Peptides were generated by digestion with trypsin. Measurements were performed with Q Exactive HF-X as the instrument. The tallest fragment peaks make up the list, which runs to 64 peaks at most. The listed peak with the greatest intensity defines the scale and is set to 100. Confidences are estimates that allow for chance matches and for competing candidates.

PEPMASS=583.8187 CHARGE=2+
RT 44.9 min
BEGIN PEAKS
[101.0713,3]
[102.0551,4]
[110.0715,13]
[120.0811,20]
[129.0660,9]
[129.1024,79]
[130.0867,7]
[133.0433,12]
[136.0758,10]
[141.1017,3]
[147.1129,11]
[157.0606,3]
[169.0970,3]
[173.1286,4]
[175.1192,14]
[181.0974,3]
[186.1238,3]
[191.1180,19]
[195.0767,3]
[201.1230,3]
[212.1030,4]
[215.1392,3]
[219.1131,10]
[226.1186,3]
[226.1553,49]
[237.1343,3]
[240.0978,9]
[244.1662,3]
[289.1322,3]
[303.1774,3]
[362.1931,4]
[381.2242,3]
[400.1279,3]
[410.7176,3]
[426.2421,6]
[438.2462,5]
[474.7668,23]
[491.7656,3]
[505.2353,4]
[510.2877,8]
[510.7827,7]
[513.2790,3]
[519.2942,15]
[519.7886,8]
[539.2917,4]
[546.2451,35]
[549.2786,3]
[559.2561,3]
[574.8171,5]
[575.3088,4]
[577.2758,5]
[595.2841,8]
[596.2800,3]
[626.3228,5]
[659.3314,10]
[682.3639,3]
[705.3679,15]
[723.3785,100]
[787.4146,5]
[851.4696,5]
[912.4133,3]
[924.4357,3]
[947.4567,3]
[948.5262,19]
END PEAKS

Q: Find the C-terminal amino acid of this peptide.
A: K (lysine).

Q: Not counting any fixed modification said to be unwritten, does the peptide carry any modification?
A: Nope.

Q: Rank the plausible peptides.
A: FAPKPSTGPHK, 99%

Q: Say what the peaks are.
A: 147.11 y(1); 381.22 y(3); 438.25 y(4); 539.29 y(5); 626.32 y(6); 723.38 y(7); 362.19 y(7) 2+; 851.47 y(8); 426.24 y(8) 2+; 948.53 y(9); 474.77 y(9) 2+; 510.29 y(10) 2+; 219.11 b(2); 129.10 y(1)-H2O; 130.09 y(1)-NH3; 705.37 y(7)-H2O; 191.12 a(2); 574.82 precursor-H2O 2+; 575.31 precursor-NH3 2+; 141.10 int AP-CO; 169.10 int AP; 226.16 int PK; 577.28 int PSTGPH; 110.07 immonium H; 120.08 immonium F

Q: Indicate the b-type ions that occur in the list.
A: b2.